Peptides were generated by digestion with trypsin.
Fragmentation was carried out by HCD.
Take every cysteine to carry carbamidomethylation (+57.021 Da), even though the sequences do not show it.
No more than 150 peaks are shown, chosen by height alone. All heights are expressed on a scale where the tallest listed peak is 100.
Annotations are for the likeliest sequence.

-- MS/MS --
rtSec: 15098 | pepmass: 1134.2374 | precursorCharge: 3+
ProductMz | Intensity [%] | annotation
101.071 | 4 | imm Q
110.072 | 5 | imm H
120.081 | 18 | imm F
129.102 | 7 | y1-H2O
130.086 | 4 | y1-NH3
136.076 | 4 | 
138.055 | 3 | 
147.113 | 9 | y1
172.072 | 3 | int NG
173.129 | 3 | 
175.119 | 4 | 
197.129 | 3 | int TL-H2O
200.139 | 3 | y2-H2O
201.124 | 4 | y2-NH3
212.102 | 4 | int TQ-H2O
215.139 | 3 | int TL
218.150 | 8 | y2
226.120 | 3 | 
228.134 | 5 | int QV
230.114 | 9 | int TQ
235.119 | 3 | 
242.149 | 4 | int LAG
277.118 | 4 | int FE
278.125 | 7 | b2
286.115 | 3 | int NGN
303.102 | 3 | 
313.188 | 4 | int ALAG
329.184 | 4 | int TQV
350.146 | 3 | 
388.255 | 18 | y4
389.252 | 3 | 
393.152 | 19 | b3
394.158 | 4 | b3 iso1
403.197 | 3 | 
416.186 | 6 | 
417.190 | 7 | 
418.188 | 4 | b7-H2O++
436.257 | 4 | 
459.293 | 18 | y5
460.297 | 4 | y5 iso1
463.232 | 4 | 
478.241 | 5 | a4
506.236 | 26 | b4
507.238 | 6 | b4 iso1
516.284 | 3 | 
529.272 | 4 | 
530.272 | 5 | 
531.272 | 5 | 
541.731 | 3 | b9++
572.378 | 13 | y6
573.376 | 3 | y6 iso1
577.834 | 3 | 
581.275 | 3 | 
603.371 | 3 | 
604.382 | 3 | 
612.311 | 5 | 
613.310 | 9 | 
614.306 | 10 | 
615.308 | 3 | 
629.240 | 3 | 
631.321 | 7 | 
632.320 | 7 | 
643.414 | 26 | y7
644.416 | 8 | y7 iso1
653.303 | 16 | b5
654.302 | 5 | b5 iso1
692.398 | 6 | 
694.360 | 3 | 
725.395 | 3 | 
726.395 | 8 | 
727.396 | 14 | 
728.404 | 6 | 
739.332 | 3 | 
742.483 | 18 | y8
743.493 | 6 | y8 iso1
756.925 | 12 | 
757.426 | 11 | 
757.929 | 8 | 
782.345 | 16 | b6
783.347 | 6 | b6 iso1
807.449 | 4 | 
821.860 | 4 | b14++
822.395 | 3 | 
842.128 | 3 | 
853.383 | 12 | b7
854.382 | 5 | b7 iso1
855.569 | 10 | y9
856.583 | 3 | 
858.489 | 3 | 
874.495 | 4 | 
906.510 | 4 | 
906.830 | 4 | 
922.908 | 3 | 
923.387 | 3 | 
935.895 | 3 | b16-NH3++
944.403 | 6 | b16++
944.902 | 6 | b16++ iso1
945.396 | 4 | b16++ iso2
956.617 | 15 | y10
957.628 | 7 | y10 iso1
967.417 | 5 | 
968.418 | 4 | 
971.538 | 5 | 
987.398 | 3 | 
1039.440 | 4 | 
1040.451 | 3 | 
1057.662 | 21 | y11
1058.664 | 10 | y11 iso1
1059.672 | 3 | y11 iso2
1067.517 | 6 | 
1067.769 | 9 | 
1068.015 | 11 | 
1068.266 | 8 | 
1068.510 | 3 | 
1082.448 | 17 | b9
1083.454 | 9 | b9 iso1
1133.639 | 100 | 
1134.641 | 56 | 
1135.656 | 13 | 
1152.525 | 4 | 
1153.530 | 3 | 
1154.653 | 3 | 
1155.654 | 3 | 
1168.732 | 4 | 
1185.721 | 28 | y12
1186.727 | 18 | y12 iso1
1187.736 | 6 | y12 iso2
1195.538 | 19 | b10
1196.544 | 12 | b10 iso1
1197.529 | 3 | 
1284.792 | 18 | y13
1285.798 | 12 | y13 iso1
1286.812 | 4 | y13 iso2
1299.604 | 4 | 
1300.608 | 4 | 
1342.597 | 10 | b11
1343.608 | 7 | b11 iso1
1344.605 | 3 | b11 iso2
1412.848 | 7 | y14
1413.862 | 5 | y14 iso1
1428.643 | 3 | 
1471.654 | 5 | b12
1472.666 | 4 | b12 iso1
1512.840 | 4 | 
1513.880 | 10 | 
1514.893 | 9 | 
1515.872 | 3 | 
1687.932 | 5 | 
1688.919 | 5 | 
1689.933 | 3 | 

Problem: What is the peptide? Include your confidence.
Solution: [Carbamyl]-PHDIFEANDLFENGNMTQVQTTLVALAGLAK
Confidence in the match: 99%
Competing matches: n/a

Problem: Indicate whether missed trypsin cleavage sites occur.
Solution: It has none.